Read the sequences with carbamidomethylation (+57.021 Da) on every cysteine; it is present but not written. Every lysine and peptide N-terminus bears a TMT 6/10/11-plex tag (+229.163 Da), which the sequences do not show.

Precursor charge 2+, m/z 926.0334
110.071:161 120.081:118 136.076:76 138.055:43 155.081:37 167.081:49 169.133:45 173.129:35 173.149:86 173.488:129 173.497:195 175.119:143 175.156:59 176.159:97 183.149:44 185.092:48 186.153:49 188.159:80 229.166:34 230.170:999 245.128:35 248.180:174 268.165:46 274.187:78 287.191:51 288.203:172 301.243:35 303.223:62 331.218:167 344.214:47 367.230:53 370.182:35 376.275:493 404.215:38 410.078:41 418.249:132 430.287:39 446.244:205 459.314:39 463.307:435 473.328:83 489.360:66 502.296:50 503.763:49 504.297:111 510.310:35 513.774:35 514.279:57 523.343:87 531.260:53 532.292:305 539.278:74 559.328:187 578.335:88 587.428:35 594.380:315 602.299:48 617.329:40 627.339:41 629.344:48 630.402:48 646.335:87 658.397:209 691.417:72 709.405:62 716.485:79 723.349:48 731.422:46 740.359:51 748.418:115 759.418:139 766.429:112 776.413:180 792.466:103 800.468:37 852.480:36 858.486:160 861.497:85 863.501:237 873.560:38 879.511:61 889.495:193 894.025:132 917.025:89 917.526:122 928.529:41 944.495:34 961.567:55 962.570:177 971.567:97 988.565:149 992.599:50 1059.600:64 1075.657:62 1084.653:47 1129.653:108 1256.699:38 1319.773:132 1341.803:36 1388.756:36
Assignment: TSNPFLVATLDSK (high)
Modifications: only the fixed ones; Molecular formula: C78[13C]8H141N17[15N]2O25; Theoretical neutral mass: 1850.0555 Da; Cleavages seen: 12 of 12; Protein match: Reticulon (RTN4, A0A8D1UIZ3); Protein positions: 521-533; Precursor neutral mass: 1850.052 Da
Marked peaks:
* 120.081 = imm. F
* 230.170 = whole tag
* 303.223 = a1+
* 331.218 = b1+
* 376.275 = y1+
* 418.249 = b2+
* 463.307 = y2+
* 504.297 = a3+
* 514.279 = b3-H2O+
* 532.292 = b3+
* 578.335 = y3+
* 629.344 = b4+
* 691.417 = y4+
* 748.418 = a5+
* 776.413 = b5+
* 792.466 = y5+
* 861.497 = a6+
* 863.501 = y6+
* 889.495 = b6+
* 917.025 = precursor-H2O++
* 917.526 = precursor-NH3++
* 962.570 = y7+
* 988.565 = b7+
* 1059.600 = b8+
* 1075.657 = y8+
* 1256.699 = b10-NH3+
* 1319.773 = y10+
* 1388.756 = b11+
Probably co-isolated: NQSSLVLIGDAFK, 2+, precursor 925.54. Ions: y2+ 523.343, y3+ 594.380, b4+ 646.335, y4+ 709.405, b5+ 759.418, y5+ 766.429, b6+ 858.486, y6+ 879.511, b7+ 971.567, y7+ 992.599, b8+ 1084.653

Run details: Biological source: Sus scrofa domesticus. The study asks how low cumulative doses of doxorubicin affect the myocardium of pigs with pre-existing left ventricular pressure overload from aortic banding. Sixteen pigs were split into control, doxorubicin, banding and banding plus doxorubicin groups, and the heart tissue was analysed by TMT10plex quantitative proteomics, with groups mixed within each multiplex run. Recorded for this sample: strain: Large White; material: myocardial tissue. The sample was digested using trypsin. Spectra were recorded on Orbitrap Fusion using HCD fragmentation.